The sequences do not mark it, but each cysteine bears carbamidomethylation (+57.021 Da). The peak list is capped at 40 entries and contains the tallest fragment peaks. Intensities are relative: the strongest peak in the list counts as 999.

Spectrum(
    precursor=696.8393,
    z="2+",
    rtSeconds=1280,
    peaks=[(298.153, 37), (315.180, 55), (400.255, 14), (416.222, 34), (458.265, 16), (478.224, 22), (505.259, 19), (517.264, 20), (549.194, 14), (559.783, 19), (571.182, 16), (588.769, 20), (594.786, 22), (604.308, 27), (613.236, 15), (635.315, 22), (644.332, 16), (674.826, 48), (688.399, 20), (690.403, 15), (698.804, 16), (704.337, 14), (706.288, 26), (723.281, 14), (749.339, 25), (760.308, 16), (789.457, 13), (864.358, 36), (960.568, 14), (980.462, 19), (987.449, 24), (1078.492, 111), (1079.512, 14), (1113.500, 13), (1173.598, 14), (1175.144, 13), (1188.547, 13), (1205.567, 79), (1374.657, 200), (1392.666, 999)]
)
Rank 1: WKTIDDETGEAK [probable]
Modifications: none
Formula: C60H93N15O23
Neutral mass: 1391.664 Da
Peak identities: p 1392.666, y10 1078.492, b2 315.180, b2-NH3 298.153, y8 864.358, b3 416.222, y7 749.339, y11-H2O^2 594.786, y5 505.259, b5 644.332

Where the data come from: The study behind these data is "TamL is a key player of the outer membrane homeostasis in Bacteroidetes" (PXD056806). In terms of species, the sample is from Flavobacterium johnsoniae. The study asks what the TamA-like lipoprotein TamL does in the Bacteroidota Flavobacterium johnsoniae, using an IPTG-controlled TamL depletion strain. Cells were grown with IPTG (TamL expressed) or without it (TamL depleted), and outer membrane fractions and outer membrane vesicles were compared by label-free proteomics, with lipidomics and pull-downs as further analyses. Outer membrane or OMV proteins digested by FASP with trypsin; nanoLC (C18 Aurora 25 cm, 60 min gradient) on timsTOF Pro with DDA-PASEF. Sample conditions: medium: CYE medium. The sample was digested using trypsin. Tandem mass spectra were obtained on timsTOF Pro.